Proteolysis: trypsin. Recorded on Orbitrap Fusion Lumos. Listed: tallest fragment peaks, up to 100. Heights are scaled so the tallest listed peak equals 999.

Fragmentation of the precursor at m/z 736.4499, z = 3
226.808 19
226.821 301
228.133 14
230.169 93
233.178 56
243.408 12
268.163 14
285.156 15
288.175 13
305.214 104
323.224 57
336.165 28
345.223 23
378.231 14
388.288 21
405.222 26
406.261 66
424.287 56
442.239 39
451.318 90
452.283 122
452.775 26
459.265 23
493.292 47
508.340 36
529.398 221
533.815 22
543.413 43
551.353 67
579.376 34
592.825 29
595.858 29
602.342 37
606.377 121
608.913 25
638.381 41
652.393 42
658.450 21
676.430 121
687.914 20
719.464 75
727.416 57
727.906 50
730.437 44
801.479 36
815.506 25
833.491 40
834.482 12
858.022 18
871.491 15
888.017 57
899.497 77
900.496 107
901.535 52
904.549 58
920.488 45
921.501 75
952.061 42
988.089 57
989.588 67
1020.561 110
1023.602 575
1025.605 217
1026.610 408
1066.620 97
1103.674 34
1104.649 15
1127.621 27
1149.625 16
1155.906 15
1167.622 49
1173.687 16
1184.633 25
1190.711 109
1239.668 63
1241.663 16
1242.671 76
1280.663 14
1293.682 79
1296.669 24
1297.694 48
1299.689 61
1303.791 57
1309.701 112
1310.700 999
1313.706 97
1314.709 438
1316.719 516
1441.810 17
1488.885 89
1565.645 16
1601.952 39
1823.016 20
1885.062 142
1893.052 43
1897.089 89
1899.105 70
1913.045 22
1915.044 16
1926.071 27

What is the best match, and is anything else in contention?
(tmtpro)-TSLINAISGLTRPQK(tmtpro) (very strong)

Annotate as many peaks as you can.
451.318 y1, 579.376 y2, 676.430 y3, 1103.674 y7, 1190.711 y8, 595.858 y8^2, 1303.791 y9, 652.393 y9^2, 687.914 y10^2, 1488.885 y11, 1601.952 y12, 801.479 y12^2, 858.022 y13^2, 901.535 y14^2, 406.261 b1, 493.292 b2, 606.377 b3, 719.464 b4, 833.491 b5, 904.549 b6, 1104.649 b8, 1173.687 y8-NH3, 815.506 b5-H2O, 730.437 parent-H2O^3, 305.214 intact tag
Looks chimeric with: (tmtpro)-FVSFNINGLR, charge 2, m/z 735.92; its peaks: 345.223 y3, 459.265 y4, 638.381 b3, 920.488 y8